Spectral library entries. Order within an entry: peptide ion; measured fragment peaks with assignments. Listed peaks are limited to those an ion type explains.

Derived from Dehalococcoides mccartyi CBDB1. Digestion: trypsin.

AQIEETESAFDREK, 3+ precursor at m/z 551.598
120.081(6) <imm(F)>;
129.102(7) <y1-H2O>;
183.077(29) <b2-NH3>;
200.103(50) <b2>;
215.139(9) <int. IE-CO>;
243.134(9) <int. IE>;
541.758(8) <y9 2+>;
597.278(6) <y10-H2O 2+>;
606.283(21) <y10 2+>;
661.799(19) <y11-H2O 2+>;
670.801(46) <y11 2+>;
694.353(8) <y5>;
727.345(100) <y12 2+>;
765.391(6) <y6>;
782.861(40) <y13-NH3 2+>;
852.423(9) <y7>;
981.466(9) <y8>;
1082.520(7) <y9>;
1211.556(9) <y10>
ID confidence: 99%